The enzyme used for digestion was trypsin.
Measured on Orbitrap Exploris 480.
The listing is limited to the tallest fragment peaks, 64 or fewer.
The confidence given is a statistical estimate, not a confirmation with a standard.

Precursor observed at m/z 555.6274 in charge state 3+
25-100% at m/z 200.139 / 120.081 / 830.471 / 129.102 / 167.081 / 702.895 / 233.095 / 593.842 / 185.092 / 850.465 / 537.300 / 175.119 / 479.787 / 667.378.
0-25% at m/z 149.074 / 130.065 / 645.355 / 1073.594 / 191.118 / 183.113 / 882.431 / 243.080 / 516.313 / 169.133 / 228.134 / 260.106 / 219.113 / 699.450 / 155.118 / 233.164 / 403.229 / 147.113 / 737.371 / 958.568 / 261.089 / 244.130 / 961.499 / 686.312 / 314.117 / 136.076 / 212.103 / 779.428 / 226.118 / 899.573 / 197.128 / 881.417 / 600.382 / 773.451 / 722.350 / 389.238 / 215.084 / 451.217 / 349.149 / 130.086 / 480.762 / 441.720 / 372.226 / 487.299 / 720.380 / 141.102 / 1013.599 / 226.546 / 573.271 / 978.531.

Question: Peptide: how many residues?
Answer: Peptide length = 14 residues.

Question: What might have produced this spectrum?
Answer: EMAFIDKGKEILDR (firm)

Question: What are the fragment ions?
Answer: [(120.081, "Imm-F"), (830.471, "y7"), (702.895, "y12 2+"), (233.095, "a2"), (593.842, "y10 2+"), (537.300, "y9 2+"), (175.119, "y1"), (479.787, "y8 2+"), (667.378, "y11 2+"), (645.355, "y5"), (1073.594, "y9"), (191.118, "internal AF-CO"), (243.080, "b2-H2O"), (516.313, "y4"), (219.113, "internal AF"), (403.229, "y3"), (737.371, "b13-NH3 2+"), (958.568, "y8"), (261.089, "b2"), (244.130, "internal DK"), (314.117, "b3-H2O"), (773.451, "y6")]

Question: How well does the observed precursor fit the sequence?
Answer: m/z calculated: 555.6274. Resulting error: 0.0 ppm.

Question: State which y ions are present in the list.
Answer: y1, y3, y4, y5, y6, y7, y8, y9, y10, y11 and y12.

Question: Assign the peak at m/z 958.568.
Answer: m/z 958.568 is identified as y8, representing the last 8 residues (KGKEILDR), charge 1+.

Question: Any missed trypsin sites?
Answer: 2, C-terminal to K7 and K9.